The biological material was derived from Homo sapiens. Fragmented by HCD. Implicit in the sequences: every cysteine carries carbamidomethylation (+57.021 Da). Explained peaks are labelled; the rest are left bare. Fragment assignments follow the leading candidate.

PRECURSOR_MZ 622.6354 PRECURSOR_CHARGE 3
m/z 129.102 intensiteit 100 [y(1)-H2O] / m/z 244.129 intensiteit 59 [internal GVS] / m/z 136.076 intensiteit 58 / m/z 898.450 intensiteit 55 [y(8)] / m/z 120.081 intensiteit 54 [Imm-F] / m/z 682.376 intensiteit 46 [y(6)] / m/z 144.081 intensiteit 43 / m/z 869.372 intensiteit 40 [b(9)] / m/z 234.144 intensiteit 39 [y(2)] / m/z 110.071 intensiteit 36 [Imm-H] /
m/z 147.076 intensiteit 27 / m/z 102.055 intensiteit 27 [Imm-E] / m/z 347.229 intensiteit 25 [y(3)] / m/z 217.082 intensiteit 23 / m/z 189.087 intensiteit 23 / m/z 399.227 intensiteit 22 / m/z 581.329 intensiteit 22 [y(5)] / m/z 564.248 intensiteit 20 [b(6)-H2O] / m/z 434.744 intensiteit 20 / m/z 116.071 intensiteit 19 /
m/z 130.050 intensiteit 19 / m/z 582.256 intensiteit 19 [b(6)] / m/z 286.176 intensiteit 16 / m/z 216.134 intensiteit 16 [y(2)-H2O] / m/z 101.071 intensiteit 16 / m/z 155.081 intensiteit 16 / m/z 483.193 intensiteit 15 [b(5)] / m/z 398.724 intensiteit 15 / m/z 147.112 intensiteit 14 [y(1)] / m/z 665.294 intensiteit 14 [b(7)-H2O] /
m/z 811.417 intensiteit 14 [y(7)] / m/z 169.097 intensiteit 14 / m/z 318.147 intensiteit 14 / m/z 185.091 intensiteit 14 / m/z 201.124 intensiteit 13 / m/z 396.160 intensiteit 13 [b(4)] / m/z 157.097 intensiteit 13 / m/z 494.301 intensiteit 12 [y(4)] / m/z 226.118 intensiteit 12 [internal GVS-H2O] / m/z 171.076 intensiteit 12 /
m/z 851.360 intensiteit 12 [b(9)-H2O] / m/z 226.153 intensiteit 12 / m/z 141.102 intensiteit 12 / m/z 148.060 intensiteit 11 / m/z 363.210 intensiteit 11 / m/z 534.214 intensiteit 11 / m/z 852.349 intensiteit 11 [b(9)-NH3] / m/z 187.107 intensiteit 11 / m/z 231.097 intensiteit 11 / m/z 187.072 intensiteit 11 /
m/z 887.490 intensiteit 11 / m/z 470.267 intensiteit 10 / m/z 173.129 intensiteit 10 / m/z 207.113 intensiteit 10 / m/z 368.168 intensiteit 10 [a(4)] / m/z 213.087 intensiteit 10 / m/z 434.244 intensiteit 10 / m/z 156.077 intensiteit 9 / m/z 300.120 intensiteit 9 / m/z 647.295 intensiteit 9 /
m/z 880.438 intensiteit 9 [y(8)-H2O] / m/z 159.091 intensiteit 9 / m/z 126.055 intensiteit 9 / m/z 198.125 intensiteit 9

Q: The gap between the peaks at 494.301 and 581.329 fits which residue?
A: Observed 87.028, residue mass 87.032, matched to serine (S).

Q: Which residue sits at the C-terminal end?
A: Lysine, written K.

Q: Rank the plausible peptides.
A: SNGHSVTEGVSETSFLSK [very high]

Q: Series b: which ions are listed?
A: b4, b5, b6 and b9.

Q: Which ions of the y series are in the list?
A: y1, y2, y3, y4, y5, y6, y7 and y8.